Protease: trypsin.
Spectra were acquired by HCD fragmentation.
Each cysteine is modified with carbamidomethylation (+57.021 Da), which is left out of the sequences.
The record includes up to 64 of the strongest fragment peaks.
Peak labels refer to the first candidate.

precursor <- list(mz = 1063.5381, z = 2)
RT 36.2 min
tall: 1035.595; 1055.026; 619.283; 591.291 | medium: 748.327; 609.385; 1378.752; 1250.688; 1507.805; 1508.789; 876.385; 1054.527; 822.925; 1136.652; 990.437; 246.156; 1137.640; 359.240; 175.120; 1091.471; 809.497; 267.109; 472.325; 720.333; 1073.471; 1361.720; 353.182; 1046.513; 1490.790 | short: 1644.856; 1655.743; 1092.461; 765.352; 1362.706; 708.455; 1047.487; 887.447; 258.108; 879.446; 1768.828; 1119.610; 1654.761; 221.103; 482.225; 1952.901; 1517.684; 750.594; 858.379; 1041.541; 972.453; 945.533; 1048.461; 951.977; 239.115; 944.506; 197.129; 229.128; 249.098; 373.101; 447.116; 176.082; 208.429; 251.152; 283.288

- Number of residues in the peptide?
  Residue count: 18.

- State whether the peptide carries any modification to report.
  Yes. On the peptide: cyclisation to pyroglutamate on the N-terminus.

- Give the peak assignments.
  {"y1": 175.12, "y2": 246.16, "y3": 359.24, "y4": 472.33, "y5": 609.39, "y6": 708.46, "y7": 809.50, "y9": 1035.60, "y10": 1136.65, "y11": 1250.69, "y12": 1378.75, "y13": 1507.81, "y14": 1644.86, "y14++": 822.93, "y15++": 887.45, "b3": 353.18, "b4": 482.23, "b5": 619.28, "b6": 748.33, "b7": 876.39, "b8": 990.44, "b9": 1091.47, "b13": 1517.68, "b14": 1654.76, "y2-NH3": 229.13, "y10-NH3": 1119.61, "y12-NH3": 1361.72, "b7-H2O": 858.38, "b9-H2O": 1073.47, "a2": 197.13, "a5": 591.29, "a6": 720.33, "precursor-H2O++": 1054.53, "precursor-NH3++": 1055.03, "int. EH-CO": 239.12, "int. EH-H2O": 249.10, "int. HL": 251.15, "int. QE": 258.11, "int. EH": 267.11}

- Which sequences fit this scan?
    [Gln->pyro-Glu]-QIQEHEQNTPETVHLIAR, probability 0.99

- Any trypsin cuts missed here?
  None were missed.